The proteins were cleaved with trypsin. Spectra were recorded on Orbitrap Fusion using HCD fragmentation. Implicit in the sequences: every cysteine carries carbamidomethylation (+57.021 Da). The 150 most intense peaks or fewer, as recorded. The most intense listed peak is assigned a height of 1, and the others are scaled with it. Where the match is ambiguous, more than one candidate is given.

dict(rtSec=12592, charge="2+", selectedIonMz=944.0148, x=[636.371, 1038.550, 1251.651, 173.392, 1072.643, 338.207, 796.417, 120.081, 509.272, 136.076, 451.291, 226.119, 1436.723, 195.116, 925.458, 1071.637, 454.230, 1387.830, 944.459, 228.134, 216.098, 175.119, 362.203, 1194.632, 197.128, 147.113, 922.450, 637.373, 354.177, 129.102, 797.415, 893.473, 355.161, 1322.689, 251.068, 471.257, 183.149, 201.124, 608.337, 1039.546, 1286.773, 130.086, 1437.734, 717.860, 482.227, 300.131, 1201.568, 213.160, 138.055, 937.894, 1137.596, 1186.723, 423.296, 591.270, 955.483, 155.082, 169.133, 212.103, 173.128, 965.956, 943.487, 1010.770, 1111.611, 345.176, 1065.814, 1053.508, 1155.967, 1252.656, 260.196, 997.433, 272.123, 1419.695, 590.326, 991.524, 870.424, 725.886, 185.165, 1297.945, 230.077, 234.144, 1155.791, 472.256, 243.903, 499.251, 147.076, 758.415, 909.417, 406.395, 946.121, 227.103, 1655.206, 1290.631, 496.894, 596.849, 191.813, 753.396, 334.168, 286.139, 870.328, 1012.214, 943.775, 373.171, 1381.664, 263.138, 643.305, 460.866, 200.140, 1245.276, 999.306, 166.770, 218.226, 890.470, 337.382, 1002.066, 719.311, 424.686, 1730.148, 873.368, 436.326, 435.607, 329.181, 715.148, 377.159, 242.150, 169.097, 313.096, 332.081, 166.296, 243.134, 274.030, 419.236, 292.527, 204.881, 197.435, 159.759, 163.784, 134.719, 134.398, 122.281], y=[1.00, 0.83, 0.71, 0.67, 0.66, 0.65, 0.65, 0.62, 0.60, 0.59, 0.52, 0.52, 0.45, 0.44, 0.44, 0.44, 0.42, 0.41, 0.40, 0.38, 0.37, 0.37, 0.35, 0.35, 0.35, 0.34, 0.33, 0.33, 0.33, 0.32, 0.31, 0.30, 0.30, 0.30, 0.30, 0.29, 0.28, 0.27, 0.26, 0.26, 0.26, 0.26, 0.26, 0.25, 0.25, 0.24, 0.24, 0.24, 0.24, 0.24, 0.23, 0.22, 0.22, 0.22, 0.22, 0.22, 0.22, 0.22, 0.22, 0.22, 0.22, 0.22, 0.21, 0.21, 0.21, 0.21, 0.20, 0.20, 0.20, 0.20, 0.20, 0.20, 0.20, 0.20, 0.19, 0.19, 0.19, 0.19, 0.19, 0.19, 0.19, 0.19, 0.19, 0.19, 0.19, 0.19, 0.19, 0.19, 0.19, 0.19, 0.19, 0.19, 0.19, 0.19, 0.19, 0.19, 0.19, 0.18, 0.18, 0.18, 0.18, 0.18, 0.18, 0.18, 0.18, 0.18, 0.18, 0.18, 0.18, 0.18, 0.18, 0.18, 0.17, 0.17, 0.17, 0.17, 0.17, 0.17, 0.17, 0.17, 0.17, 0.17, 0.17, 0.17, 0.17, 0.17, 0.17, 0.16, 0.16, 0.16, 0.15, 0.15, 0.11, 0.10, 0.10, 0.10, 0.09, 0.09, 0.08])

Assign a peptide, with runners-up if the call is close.
[Gln->pyro-Glu]-QILINAGGVLESTVFQSK, probability 99%

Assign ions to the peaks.
y1 = 147.113; y2 = 234.144; y3 = 362.203; y4 = 509.272; y5 = 608.337; y7 = 796.417; y8 = 925.458; y9 = 1038.550; y10 = 1137.596; y11 = 1194.632; y12 = 1251.651; y13 = 1322.689; y14 = 1436.723; b3 = 338.207; b4 = 451.291; b6 = 636.371; y1-H2O = 129.102; y1-NH3 = 130.086; y3-NH3 = 345.176; y5-H2O = 590.326; y14-NH3 = 1419.695; a2 = 197.128; a4 = 423.296; int(NAGG) = 300.131; imm F = 120.081; b6 13C = 637.373; y7 13C = 797.415; y9 13C = 1039.546; y12 13C = 1252.656; y14 13C = 1437.734

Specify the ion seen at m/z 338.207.
Assignment for m/z 338.207: b3, i.e. the first 3 residues (QIL), charge 1+.